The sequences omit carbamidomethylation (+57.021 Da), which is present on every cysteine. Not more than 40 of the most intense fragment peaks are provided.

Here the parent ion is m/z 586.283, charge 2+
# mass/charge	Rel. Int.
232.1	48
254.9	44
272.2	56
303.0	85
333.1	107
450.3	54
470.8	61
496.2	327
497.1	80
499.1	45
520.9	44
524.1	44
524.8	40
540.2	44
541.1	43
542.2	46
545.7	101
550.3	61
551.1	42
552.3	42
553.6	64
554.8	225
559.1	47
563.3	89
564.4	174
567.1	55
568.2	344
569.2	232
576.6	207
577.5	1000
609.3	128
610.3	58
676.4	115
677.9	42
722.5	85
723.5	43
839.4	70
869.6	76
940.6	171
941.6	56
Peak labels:
b2: 232.1
b3: 303.0
y3: 333.1
b4: 450.3
y8++: 470.8
y4: 496.2
y4 13C: 497.1
b5: 563.3
precursor-H2O++: 577.5
y5: 609.3
y5 13C: 610.3
b6: 676.4
y6: 722.5
y6 13C: 723.5
b7: 839.4
y7: 869.6
y8: 940.6
y8 13C: 941.6
Ranking:
- CAAM[Oxidation]LIYGTR, probability 99%
Modifications: oxidation on M4 | Calculated mass: 1170.5526 Da | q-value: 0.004 | From protein: Cleavage and polyadenylation specificity factor subunit 1 (Cpsf1, Q9EPU4) | Protein positions: 149-158 | Protein's organism: Mus musculus | Measured neutral mass: 1170.551 Da

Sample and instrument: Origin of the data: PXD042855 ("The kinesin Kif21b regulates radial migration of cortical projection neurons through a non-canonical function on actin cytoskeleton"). Organism: Mus musculus. The sample: material: brain cortex; time: embryonic day 18. Digestion was done with trypsin. Mass spectrometer: Orbitrap Exploris 480. Fragmentation method: CID. Fragments were measured at unit resolution, so match them within 0.5 m/z.